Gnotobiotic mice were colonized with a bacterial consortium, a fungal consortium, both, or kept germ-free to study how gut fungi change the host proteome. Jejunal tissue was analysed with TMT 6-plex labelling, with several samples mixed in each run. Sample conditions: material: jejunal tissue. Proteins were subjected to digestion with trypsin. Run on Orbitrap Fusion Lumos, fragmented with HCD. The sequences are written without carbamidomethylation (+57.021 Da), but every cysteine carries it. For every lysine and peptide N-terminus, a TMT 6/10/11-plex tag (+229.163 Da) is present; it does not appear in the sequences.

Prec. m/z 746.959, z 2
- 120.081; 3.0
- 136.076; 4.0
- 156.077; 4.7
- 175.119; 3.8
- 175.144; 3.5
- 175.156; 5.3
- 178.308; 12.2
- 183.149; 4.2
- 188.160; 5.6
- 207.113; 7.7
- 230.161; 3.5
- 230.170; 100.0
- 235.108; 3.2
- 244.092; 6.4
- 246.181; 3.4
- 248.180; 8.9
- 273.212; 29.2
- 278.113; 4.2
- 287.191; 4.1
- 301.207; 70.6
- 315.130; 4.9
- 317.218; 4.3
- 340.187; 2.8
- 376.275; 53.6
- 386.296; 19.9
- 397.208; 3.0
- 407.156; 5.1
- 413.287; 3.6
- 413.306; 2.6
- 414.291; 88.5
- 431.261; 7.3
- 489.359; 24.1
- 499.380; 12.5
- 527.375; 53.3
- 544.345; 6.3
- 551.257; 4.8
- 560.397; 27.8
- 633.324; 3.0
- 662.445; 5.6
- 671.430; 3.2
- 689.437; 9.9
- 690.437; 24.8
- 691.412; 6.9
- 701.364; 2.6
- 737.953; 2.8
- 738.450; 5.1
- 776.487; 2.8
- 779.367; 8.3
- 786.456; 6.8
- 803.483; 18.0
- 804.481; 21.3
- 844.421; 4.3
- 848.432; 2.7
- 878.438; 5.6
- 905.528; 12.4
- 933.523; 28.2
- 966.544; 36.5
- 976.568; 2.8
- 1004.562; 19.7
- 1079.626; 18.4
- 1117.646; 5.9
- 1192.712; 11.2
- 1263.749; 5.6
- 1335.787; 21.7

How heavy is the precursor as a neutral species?
1491.903 Da, calculated as (m/z − 1.00728) × 2.

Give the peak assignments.
376.275 y1, 489.359 y2, 560.397 y3, 966.544 y7, 1079.626 y8, 1192.712 y9, 301.207 b1, 414.291 b2, 527.375 b3, 786.456 b6, 933.523 b7, 1004.562 b8, 1117.646 b9, 690.437 y4-NH3, 273.212 a1, 386.296 a2, 499.380 a3, 905.528 a7, 976.568 a8, 737.953 parent-H2O++, 738.450 parent-NH3++, 407.156 int. DSGF, 120.081 imm. F, 230.170 whole tag

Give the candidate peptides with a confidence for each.
ALIDSGFAIK
Posterior probability: 0.99

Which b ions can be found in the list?
b1, b2, b3, b6, b7, b8 and b9.

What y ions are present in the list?
y1, y2, y3, y7, y8 and y9.